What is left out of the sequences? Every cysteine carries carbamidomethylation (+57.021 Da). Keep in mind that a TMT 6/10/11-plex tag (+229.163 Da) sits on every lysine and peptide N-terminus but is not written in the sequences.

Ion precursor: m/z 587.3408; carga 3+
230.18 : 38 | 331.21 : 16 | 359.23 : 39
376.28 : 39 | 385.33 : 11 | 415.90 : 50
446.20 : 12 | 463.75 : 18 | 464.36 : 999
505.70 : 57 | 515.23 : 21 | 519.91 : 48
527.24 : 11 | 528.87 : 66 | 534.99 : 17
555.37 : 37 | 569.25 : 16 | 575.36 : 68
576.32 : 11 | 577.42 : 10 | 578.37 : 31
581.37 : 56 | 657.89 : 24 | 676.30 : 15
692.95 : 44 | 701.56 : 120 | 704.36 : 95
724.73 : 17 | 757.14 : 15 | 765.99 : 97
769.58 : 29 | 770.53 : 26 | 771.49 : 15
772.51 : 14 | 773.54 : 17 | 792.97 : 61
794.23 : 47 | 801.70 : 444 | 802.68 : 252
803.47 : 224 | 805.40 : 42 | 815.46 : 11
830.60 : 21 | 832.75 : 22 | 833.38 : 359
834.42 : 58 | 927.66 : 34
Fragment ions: 376.28 y1 | 415.90 y3²⁺ | 464.36 y4²⁺ | 519.91 y5-H2O²⁺ | 528.87 y5²⁺ | 575.36 b3 | 576.32 b3+i | 657.89 y7²⁺ | 701.56 y8²⁺ | 704.36 b4 | 830.60 y3 | 833.38 b5 | 834.42 b5+i | 927.66 y4
Possible sequences:
  ESEEEPPKK (0.99)
Mods: only the fixed ones
Mass error: +1.9 ppm
Share of listed intensity explained: 53%
Cleavages seen: 7 of 8
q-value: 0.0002
Source protein: Protein DEK (DEK, P35659)
Species: Homo sapiens
Order taken from the database: P7-K8

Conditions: The sample derives from Homo sapiens. The proteins were cleaved with trypsin. The mass spectrometer used was Orbitrap Fusion Lumos, with CID as the fragmentation method. Expect fragment mass errors of up to 0.5 m/z.